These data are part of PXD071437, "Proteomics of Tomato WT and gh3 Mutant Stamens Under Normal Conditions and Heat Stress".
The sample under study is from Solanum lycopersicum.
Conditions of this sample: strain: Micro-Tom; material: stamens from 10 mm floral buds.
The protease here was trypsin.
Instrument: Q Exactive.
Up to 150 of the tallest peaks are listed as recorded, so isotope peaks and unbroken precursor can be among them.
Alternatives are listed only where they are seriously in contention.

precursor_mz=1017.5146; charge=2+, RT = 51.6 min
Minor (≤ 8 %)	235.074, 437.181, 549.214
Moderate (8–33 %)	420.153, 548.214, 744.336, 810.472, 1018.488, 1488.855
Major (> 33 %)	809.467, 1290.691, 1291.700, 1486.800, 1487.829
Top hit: SM[Oxidation]ANQPVPNAAQPPNVNIR 90%
Mods: oxidation on M2 | Molecular formula: C85H140N28O28S | Calculated monoisotopic mass: 2033.0113 Da | Matched intensity: 83% | Cleavages seen: 5 of 18 | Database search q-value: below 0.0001 | Source protein: Fe2OG dioxygenase domain-containing protein (A0A3Q7EKG5) | Position in protein: 537-555 | Residues whose order the peaks leave open: S1-M2, A3-N4, P6-V7, P8-Q12, P13-R19
Fragment ions: 809.467: y7; 1290.691: y12; 1486.800: y14; 235.074: b2; 420.153: b4; 548.214: b5; 744.336: b7; 549.214: b5 M+1; 810.472: y7 M+1; 1291.700: y12 M+1